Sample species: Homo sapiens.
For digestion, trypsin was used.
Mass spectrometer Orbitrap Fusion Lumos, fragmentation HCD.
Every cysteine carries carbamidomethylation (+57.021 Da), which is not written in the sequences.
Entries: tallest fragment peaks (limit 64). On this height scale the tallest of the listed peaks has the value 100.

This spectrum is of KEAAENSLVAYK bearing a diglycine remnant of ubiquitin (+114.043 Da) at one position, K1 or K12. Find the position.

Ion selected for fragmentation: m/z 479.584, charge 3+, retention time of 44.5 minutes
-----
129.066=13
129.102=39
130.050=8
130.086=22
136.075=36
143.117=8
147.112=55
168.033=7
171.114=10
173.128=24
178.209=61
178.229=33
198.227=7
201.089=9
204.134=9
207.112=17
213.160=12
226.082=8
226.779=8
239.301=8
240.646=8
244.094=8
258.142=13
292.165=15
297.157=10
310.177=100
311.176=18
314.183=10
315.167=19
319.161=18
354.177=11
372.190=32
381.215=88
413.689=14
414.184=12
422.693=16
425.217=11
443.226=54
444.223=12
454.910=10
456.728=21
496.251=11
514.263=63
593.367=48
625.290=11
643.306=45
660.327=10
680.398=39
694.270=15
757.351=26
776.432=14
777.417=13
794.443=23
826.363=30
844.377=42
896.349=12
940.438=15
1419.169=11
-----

The evidence from y2 at 310.177, y3 at 381.215 and b4 at 514.263 fits K1 and not K12. The site is K1, and the peptide is written K(gg)EAAENSLVAYK.

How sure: near certain
Annotation:
ion	m/z
y1-H2O	129.102
y1-NH3	130.086
immonium Y	136.075
internal-VA-CO	143.117
y1	147.112
internal-VA	171.114
internal-EA	201.089
internal-LV	213.160
internal-EN-H2O	226.082
y4(2+)	240.646
internal-EN	244.094
y2-H2O	292.165
internal-NSL-H2O	297.157
y2	310.177
internal-NSL	315.167
b2-H2O	354.177
b2	372.190
y3	381.215
b7-H2O(2+)	413.689
b7-NH3(2+)	414.184
b7(2+)	422.693
b3-H2O	425.217
b3	443.226
b4-H2O	496.251
b4	514.263
y5	593.367
b5-H2O	625.290
b5	643.306
y6	680.398
b6	757.351
y7-H2O	776.432
y7-NH3	777.417
y7	794.443
b7-H2O	826.363
b7	844.377
b8-NH3	940.438